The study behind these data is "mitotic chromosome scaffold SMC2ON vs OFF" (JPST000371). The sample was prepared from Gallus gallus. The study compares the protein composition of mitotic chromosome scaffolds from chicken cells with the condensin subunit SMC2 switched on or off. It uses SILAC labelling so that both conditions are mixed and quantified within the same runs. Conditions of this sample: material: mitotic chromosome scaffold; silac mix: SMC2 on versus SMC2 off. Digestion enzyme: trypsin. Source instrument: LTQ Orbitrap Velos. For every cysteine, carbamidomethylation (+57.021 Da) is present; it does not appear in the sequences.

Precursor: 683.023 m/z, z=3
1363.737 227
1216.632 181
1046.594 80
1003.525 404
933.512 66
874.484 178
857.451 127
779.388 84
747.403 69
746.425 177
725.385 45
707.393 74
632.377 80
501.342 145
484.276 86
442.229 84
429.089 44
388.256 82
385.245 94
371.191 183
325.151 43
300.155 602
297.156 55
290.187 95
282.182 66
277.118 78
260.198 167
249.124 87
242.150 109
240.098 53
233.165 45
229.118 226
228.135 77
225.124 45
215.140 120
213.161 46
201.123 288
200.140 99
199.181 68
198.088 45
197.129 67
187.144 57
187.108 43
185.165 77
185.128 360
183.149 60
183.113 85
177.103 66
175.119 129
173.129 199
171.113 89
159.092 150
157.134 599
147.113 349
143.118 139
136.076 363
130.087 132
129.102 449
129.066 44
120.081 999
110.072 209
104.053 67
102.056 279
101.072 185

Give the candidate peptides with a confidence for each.
AIDIAAFEGGVEQNMLQIK
Confidence: firm

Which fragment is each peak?
101.072  imm(Q)
102.056  imm(E)
104.053  imm(M)
120.081  imm(F)
129.102  y1-18
130.087  y1-17
147.113  y1
157.134  a2
185.128  b2
201.123  int(ID-28)
229.118  int(ID)
242.150  int(LQ)
249.124  int(FE-28)
260.198  y2
277.118  int(FE)
300.155  b3
371.191  int(DIAA)
388.256  y3
484.276  b5
501.342  y4
632.377  y5
746.425  y6
857.451  y7-17
874.484  y7
1003.525  y8
1216.632  y11

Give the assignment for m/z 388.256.
It is y3 at m/z 388.256: the last 3 residues (QIK), charge 1+.